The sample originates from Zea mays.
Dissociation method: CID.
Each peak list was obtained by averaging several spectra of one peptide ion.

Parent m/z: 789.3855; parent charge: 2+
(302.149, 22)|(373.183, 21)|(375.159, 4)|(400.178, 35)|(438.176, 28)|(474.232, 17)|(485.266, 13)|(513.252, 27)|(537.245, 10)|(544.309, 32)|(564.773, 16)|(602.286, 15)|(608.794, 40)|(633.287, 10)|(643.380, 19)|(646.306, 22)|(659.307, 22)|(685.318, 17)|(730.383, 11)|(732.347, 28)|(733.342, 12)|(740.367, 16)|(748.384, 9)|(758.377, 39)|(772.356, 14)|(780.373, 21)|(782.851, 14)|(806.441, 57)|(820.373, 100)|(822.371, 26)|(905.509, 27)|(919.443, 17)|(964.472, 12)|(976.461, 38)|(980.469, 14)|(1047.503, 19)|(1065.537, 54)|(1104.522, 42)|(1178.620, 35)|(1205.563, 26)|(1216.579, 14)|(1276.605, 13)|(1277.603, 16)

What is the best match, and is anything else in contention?
MAVATGAGVPWVMC[Carbamidomethyl]K
Est. probability: 0.99

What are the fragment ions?
302.149 -> b(3), 373.183 -> b(4), 438.176 -> y(3), 474.232 -> b(5), 537.245 -> y(4), 602.286 -> b(7), 659.307 -> b(8), 730.383 -> a(9), 740.367 -> b(9)-H2O, 758.377 -> b(9), 780.373 -> precursor-H2O 2+, 820.373 -> y(6), 919.443 -> y(7), 976.461 -> y(8), 1047.503 -> y(9), 1104.522 -> y(10), 1205.563 -> y(11), 1276.605 -> y(12), 1277.603 -> y(12) isotope